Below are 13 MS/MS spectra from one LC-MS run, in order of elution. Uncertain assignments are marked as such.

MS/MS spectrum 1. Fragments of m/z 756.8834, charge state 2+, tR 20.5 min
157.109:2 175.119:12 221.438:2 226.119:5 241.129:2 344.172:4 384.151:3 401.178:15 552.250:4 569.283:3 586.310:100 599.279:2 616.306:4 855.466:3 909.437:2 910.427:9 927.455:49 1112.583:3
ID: REDSKPVDPQWR
How sure: good, 90%
Lower-ranked matches: none close
Error: +2.7 ppm
Backbone bonds with an ion: 4 of 11
Neutral mass: 1511.752 Da
Order not fixed by the main ion series: R1-D3, S4-K5, P6-D8, P9-W11
Fragment annotation:
m/z 175.119: y1
m/z 586.310: y4
m/z 1112.583: y9
m/z 401.178: b3
m/z 616.306: b5
m/z 927.455: b8
m/z 157.109: y1-H2O
m/z 344.172: y2-NH3
m/z 569.283: y4-NH3
m/z 384.151: b3-NH3
m/z 599.279: b5-NH3
m/z 909.437: b8-H2O
m/z 910.427: b8-NH3
m/z 226.119: int PQ

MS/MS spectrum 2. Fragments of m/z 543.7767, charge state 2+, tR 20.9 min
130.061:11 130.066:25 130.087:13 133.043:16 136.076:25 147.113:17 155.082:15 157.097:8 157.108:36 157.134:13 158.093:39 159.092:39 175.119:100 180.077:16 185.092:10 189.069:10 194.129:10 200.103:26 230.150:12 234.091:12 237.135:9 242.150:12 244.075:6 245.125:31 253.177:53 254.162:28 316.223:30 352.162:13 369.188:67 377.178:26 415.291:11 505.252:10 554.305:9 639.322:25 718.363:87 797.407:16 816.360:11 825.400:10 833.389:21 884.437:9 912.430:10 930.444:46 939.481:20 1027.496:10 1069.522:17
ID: RPDGGVGWSR
How sure: firm, 99%
Lower-ranked matches: none close
Error: +2.0 ppm
Backbone bonds with an ion: 7 of 9
Neutral mass: 1085.539 Da
Order not fixed by the main ion series: G4-V6
Fragment annotation:
m/z 175.119: y1
m/z 505.252: y4
m/z 718.363: y7
m/z 833.389: y8
m/z 930.444: y9
m/z 254.162: b2
m/z 369.188: b3
m/z 639.322: b7
m/z 825.400: b8
m/z 912.430: b9
m/z 157.108: y1-H2O
m/z 158.093: y1-NH3
m/z 245.125: y2-NH3
m/z 816.360: y8-NH3
m/z 237.135: b2-NH3
m/z 352.162: b3-NH3
m/z 797.407: a8
m/z 884.437: a9
m/z 157.097: int GV
m/z 159.092: imm. W

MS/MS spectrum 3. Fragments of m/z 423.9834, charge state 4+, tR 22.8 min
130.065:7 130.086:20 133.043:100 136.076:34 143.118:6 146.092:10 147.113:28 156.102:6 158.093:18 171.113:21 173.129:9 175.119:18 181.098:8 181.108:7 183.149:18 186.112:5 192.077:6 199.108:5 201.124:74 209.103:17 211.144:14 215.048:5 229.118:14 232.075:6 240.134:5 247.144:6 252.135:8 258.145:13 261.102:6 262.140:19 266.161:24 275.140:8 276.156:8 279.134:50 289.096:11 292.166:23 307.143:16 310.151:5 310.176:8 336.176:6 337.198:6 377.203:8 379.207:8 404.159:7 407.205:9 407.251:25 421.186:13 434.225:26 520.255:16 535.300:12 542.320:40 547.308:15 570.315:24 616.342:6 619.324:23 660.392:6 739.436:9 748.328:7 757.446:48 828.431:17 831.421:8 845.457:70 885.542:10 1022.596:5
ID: IGAC(cam)PTAHKPLLGTEK
How sure: firm, 99%
Lower-ranked matches: none close
Error: +1.0 ppm
Backbone bonds with an ion: 10 of 15
Neutral mass: 1691.904 Da
Order not fixed by the main ion series: I1-G2, A3-A7
Fragment annotation:
m/z 147.113: y1
m/z 276.156: y2
m/z 377.203: y3
m/z 434.225: y4
m/z 547.308: y5
m/z 660.392: y6
m/z 757.446: y7
m/z 885.542: y8
m/z 1022.596: y9
m/z 171.113: b2
m/z 130.086: y1-NH3
m/z 258.145: y2-H2O
m/z 209.103: y4-NH3^2
m/z 739.436: y7-H2O
m/z 143.118: a2
m/z 289.096: int GAC(cam)
m/z 310.151: int TAH
m/z 337.198: int AHK
m/z 407.205: int PTAH
m/z 535.300: int PTAHK
m/z 133.043: imm. C(cam)

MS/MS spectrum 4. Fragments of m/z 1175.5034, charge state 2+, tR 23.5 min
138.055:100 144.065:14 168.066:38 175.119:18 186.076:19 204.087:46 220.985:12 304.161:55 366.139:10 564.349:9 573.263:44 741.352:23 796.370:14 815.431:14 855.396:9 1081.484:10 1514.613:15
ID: AATGEDYKADC(cam)SPENPAPGDER
How sure: good, 90%
Lower-ranked matches: none close
Error: +4.6 ppm
Backbone bonds with an ion: 7 of 21
Neutral mass: 2348.992 Da
Order not fixed by the main ion series: A1-K8, A9-S12, P13-E14, P16-A17, P18-D20
Fragment annotation:
m/z 175.119: y1
m/z 304.161: y2
m/z 573.263: y5
m/z 741.352: y7
m/z 855.396: y8
m/z 1081.484: y10
m/z 1514.613: y14

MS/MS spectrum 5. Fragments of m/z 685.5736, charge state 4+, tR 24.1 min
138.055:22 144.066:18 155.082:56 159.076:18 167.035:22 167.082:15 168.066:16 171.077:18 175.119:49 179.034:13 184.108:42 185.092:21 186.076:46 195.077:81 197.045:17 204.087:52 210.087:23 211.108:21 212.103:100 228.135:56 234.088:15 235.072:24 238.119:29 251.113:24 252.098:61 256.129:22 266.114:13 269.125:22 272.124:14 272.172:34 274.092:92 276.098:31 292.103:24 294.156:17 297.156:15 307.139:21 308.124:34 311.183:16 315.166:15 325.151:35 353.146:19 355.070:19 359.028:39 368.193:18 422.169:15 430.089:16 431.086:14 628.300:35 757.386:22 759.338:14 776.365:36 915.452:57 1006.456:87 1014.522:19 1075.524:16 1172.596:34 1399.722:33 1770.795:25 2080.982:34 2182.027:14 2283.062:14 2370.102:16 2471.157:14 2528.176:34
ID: NPGTSTTPGRPNPGGVQDTEMGPC(cam)RR
How sure: good, 90%
Lower-ranked matches: none close
Error: +1.5 ppm
Backbone bonds with an ion: 10 of 25
Neutral mass: 2738.265 Da
Order not fixed by the main ion series: N1-P2, P8-R10, P11-D18, T19-E20, M21-R25
Fragment annotation:
m/z 175.119: y1
m/z 776.365: y6
m/z 1006.456: y8
m/z 1770.795: y16
m/z 2080.982: y19
m/z 2182.027: y20
m/z 2283.062: y21
m/z 2370.102: y22
m/z 2471.157: y23
m/z 2528.176: y24
m/z 212.103: b2
m/z 269.125: b3
m/z 628.300: y5-NH3
m/z 759.338: y6-NH3
m/z 195.077: b2-NH3
m/z 251.113: b3-H2O
m/z 252.098: b3-NH3
m/z 353.146: b4-NH3
m/z 184.108: a2
m/z 238.119: int PGT-H2O
m/z 256.129: int PGT
m/z 311.183: int PGR

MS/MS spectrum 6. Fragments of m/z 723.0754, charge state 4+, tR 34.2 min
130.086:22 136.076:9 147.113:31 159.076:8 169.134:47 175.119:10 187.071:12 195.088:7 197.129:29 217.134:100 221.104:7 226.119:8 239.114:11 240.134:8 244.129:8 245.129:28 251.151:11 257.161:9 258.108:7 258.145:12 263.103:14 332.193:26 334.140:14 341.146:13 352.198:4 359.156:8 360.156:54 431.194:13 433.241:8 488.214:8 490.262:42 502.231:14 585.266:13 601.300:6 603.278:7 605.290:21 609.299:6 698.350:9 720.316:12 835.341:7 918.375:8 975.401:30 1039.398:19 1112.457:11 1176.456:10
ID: VPFDAATLHTSTAMAAQHGM(ox)DDDGTGQK
How sure: good, 90%
Lower-ranked matches: none close
Error: +0.7 ppm
Backbone bonds with an ion: 11 of 27
Neutral mass: 2888.272 Da
Order not fixed by the main ion series: V1-P2, F3-A6, T7-Q17, G19-M20, G26-Q27
Fragment annotation:
m/z 147.113: y1
m/z 332.193: y3
m/z 433.241: y4
m/z 490.262: y5
m/z 605.290: y6
m/z 720.316: y7
m/z 835.341: y8
m/z 1039.398: y10
m/z 1176.456: y11
m/z 197.129: b2
m/z 601.300: b6
m/z 130.086: y1-NH3
m/z 257.161: y2-H2O
m/z 258.145: y2-NH3
m/z 918.375: y9-CH4SO
m/z 975.401: y10-CH4SO
m/z 1112.457: y11-CH4SO
m/z 169.134: a2
m/z 226.119: int AAT-H2O
m/z 244.129: int AAT
m/z 258.108: int DAA
m/z 334.140: int FDA
m/z 352.198: int TLH
m/z 359.156: int DAAT
m/z 360.156: int PFD
m/z 431.194: int PFDA
m/z 502.231: int PFDAA
m/z 603.278: int PFDAAT

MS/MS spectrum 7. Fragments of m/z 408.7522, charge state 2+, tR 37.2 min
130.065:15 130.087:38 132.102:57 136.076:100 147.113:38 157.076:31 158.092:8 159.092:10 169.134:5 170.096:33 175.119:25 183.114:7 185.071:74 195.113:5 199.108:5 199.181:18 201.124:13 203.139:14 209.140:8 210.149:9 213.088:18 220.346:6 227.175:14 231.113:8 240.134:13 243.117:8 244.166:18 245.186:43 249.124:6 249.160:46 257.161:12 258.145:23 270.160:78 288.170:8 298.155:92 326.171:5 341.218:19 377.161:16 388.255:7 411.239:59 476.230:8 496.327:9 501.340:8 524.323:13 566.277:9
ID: no reliable match
Neutral mass: 815.490 Da

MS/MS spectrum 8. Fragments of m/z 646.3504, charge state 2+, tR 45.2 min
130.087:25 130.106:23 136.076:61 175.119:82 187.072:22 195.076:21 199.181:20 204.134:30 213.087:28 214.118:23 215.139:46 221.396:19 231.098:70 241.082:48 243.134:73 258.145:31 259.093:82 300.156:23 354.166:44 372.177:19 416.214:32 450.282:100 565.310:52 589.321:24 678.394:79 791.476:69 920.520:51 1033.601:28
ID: EELELLDKFR
How sure: firm, 99%
Lower-ranked matches: none close
Error: +3.3 ppm
Backbone bonds with an ion: 7 of 9
Neutral mass: 1290.686 Da
Order not fixed by the main ion series: K8-F9
Fragment annotation:
m/z 175.119: y1
m/z 450.282: y3
m/z 565.310: y4
m/z 678.394: y5
m/z 791.476: y6
m/z 920.520: y7
m/z 1033.601: y8
m/z 259.093: b2
m/z 372.177: b3
m/z 241.082: b2-H2O
m/z 354.166: b3-H2O
m/z 231.098: a2
m/z 215.139: int EL-CO
m/z 243.134: int EL

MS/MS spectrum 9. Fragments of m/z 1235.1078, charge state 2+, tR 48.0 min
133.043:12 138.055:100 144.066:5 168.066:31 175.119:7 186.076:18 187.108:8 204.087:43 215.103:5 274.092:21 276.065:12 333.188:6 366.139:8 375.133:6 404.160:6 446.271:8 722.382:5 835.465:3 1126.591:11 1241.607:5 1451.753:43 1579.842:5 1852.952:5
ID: DVC(cam)DKGNTKPIDQYIFELSAR
How sure: firm, 99%
Lower-ranked matches: none close
Error: +0.2 ppm
Backbone bonds with an ion: 11 of 20
Neutral mass: 2468.201 Da
Order not fixed by the main ion series: D1-V2, D4-T8, P10-I11, Q13-Y14, F16-E17, S19-A20
Fragment annotation:
m/z 175.119: y1
m/z 333.188: y3
m/z 446.271: y4
m/z 722.382: y6
m/z 835.465: y7
m/z 1126.591: y9
m/z 1241.607: y10
m/z 1451.753: y12
m/z 1579.842: y13
m/z 215.103: b2
m/z 375.133: b3
m/z 187.108: a2
m/z 404.160: int C(cam)DK
m/z 133.043: imm. C(cam)

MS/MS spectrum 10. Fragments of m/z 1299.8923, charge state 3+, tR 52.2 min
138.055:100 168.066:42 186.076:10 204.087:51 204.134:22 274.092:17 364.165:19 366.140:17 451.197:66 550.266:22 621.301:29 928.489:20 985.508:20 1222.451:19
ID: C(cam)HSGFSSWSGEIITSPADSC(cam)DDINEC(cam)GPPLAVSC(cam)GK
How sure: tentative, 60%
Lower-ranked matches: other [tentative, 40%]
Neutral mass: 3896.655 Da
Fragment annotation:
m/z 204.134: y2
m/z 364.165: y3
m/z 451.197: y4
m/z 550.266: y5
m/z 621.301: y6
m/z 928.489: y9
m/z 985.508: y10
m/z 1222.451: b11

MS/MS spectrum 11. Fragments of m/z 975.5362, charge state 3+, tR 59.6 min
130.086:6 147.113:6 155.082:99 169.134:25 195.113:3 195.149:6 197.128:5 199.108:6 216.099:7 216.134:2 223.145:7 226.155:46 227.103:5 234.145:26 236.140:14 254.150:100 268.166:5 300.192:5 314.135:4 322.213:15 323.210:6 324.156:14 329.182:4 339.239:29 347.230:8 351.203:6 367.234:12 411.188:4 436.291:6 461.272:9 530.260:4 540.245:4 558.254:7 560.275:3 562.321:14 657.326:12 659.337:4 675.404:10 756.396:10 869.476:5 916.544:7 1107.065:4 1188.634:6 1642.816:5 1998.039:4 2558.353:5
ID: GPVLPPESFVVLYRPNQDQILTNISK
How sure: good, 90%
Lower-ranked matches: none close
Error: +2.1 ppm
Backbone bonds with an ion: 10 of 25
Neutral mass: 2923.587 Da
Order not fixed by the main ion series: G1-P2, P5-D18, Q19-I20
Fragment annotation:
m/z 147.113: y1
m/z 234.145: y2
m/z 347.230: y3
m/z 461.272: y4
m/z 562.321: y5
m/z 675.404: y6
m/z 916.544: y8
m/z 2558.353: y22
m/z 155.082: b2
m/z 254.150: b3
m/z 367.234: b4
m/z 130.086: y1-NH3
m/z 216.134: y2-H2O
m/z 236.140: b3-H2O
m/z 226.155: a3
m/z 339.239: a4
m/z 169.134: int PV-CO
m/z 195.113: int PP
m/z 197.128: int PV
m/z 199.108: int PE-CO
m/z 216.099: int TN
m/z 227.103: int PE
m/z 314.135: int PES
m/z 324.156: int PPE
m/z 329.182: int LTN
m/z 411.188: int PPES
m/z 558.254: int PPESF
m/z 560.275: int PESFV
m/z 657.326: int PPESFV
m/z 659.337: int PESFVV

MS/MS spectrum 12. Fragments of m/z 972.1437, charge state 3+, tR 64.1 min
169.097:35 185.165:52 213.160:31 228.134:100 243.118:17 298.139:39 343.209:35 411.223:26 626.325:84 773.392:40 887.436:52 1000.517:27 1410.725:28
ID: VLETQDLDGDGLM(ox)TPAELINFPGEAPR
How sure: good, 90%
Lower-ranked matches: none close
Error: +0.9 ppm
Backbone bonds with an ion: 7 of 26
Neutral mass: 2913.409 Da
Order not fixed by the main ion series: V1-L2, E3-T14, P15-L18, P22-E24, A25-R27
Fragment annotation:
m/z 343.209: y3
m/z 626.325: y6
m/z 773.392: y7
m/z 887.436: y8
m/z 1000.517: y9
m/z 1410.725: y13
m/z 213.160: b2
m/z 185.165: a2
m/z 169.097: int PA
m/z 228.134: int IN
m/z 298.139: int PAE
m/z 411.223: int PAEL

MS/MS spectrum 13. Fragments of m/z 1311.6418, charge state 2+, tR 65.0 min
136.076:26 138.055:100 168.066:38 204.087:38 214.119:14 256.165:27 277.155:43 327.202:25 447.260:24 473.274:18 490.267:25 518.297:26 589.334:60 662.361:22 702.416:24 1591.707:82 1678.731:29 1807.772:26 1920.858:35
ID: LYVAAAIIESPGGEMEEAELTSWR
How sure: good, 90%
Lower-ranked matches: none close
Error: +0.3 ppm
Backbone bonds with an ion: 9 of 23
Neutral mass: 2621.269 Da
Order not fixed by the main ion series: L1-Y2, V3-A4, P11-E19, L20-R24
Fragment annotation:
m/z 662.361: y5
m/z 1591.707: y14
m/z 1678.731: y15
m/z 1807.772: y16
m/z 1920.858: y17
m/z 277.155: b2
m/z 447.260: b4
m/z 518.297: b5
m/z 589.334: b6
m/z 702.416: b7
m/z 214.119: int AAA
m/z 256.165: int AAI
m/z 327.202: int AAAI
m/z 136.076: imm. Y

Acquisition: Species sampled: Equus caballus. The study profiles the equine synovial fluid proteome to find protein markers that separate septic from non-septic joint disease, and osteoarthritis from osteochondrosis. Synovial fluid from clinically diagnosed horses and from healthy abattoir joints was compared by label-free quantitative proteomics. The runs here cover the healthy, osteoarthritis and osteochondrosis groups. Conditions of this sample: material: synovial fluid; health: healthy; collection: post mortem, abattoir; extract: ProteoMiner low-abundance protein enrichment, on-bead tryptic digest. The sample was digested using trypsin. Instrument = Q Exactive.